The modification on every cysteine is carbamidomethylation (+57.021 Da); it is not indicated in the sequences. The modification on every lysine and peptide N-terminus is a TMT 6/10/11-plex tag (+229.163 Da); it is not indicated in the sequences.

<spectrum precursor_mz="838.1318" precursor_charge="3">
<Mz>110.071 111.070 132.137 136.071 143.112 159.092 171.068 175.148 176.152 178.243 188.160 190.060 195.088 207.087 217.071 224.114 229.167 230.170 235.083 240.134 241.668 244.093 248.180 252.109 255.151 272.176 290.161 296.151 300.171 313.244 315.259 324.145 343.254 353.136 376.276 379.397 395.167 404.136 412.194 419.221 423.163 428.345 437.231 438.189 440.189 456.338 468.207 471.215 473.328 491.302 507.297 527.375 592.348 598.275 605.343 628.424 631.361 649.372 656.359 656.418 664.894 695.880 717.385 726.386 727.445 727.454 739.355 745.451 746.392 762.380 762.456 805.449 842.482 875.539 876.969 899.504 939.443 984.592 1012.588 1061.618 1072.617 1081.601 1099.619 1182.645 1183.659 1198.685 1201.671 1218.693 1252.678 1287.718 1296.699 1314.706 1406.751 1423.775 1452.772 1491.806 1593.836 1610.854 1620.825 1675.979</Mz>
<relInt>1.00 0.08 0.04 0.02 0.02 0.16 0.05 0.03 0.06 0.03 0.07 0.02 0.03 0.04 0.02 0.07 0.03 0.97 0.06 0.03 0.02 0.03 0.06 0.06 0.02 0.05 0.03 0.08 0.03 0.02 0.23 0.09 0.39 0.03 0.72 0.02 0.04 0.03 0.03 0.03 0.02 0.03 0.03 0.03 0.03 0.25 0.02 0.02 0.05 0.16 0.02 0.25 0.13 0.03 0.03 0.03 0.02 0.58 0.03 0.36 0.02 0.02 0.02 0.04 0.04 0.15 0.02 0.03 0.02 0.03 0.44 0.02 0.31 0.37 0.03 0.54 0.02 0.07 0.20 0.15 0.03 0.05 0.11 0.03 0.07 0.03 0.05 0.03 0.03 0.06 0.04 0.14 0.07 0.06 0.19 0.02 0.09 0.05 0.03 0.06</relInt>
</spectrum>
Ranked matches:
* ILAEADGLSTNHWLIGTDK (secure, 99%)
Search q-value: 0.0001 | From protein: N-acetyl-D-glucosamine kinase (NAGK, Q9UJ70) | Species: Homo sapiens | Neutral mass: 2511.374 Da | Order not fixed by the main ion series: T10-N11
Fragment ions:
  110.07 imm(H)
  159.09 imm(W)
  224.11 internal NH-CO
  230.17 tag ion
  244.09 internal ADG
  252.11 internal NH
  272.18 internal WL-CO
  296.15 internal HW-CO
  300.17 internal WL
  315.26 a1
  324.15 internal HW
  343.25 b1
  376.28 y1
  428.35 a2
  437.23 internal HWL
  438.19 internal NHW
  440.19 internal STNH
  456.34 b2
  491.30 y2
  527.38 b3
  592.35 y3
  628.42 a4
  631.36 y4-H2O
  649.37 y4
  656.42 b4
  717.39 b12-H2O++
  726.39 b12++
  727.45 b5
  762.46 y5
  842.48 b6
  875.54 y6
  899.50 b7
  984.59 a8
  1012.59 b8
  1061.62 y7
  1081.60 b9-H2O
  1099.62 b9
  1198.69 y8
  1296.70 b11-H2O
  1314.71 b11
  1620.83 b13-NH3

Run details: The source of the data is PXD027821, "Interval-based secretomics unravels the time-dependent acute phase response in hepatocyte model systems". The sample under study is from Homo sapiens. Sample conditions: material: secretome (cell culture supernatant). enzyme=trypsin. The mass spectrometer used for acquisition was Q Exactive.